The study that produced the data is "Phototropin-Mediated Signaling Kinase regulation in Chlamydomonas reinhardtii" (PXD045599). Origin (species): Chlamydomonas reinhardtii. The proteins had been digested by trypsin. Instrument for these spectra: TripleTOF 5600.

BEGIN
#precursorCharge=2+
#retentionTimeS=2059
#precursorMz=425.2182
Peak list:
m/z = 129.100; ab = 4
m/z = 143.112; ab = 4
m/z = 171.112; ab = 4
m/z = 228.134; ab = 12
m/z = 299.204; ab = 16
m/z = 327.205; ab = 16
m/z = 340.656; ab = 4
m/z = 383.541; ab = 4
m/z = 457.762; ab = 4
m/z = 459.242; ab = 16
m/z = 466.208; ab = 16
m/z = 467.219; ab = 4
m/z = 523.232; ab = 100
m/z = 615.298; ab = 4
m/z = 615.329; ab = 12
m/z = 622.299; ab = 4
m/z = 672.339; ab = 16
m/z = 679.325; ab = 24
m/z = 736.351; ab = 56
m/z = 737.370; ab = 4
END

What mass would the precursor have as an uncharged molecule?
Multiplying (m/z − 1.00728) by 2 gives a neutral mass of 848.422 Da.

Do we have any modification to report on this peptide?
Yes, oxidation on M7.

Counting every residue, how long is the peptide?
Residues: 9.

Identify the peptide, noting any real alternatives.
{"LGGVGGM(ox)SR": "99%"}

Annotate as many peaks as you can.
466.21: y4; 523.23: y5 +G; 622.30: y6 +V; 679.33: y7 +G; 736.35: y8 +G; 171.11: b2 +LG; 228.13: b3 +G; 327.21: b4 +V

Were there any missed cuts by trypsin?
No.

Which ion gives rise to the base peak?
Ion: y5. m/z: 523.232. Corresponds to the last 5 residues (GGMSR), charge 1+.